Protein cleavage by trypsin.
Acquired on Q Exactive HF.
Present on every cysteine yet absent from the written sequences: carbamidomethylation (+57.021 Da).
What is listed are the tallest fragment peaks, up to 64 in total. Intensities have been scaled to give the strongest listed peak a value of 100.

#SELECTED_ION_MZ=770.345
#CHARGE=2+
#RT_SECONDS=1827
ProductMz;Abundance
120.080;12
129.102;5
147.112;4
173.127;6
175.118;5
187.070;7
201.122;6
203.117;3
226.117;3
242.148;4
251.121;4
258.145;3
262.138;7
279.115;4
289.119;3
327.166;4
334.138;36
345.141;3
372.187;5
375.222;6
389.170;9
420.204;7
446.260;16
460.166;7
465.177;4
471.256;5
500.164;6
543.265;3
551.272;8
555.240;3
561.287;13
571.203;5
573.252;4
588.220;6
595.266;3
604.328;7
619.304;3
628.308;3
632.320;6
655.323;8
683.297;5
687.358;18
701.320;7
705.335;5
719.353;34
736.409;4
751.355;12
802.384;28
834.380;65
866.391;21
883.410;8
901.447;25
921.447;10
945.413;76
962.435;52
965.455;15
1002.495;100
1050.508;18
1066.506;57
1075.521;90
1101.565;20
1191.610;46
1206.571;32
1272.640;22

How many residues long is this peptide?
Length: 14 residues.

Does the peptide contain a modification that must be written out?
No modification to report.

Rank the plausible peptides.
GEFMLQDSADAIDK
Chance of being right: 0.99
Alternative assignments: none close

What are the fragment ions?
120.080 imm. F
129.102 y1-H2O
147.112 y1
187.070 b2
242.148 internal LQ
251.121 internal FM-CO
262.138 y2
279.115 internal FM
334.138 b3
345.141 internal SADA
375.222 y3
446.260 y4
465.177 b4
561.287 y5
595.266 y11-NH3^2
632.320 y6
719.353 y7
834.380 y8
945.413 y9-NH3
962.435 y9
1075.521 y10
1206.571 y11

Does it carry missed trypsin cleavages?
Zero missed sites.

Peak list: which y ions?
y1, y2, y3, y4, y5, y6, y7, y8, y9, y10 and y11.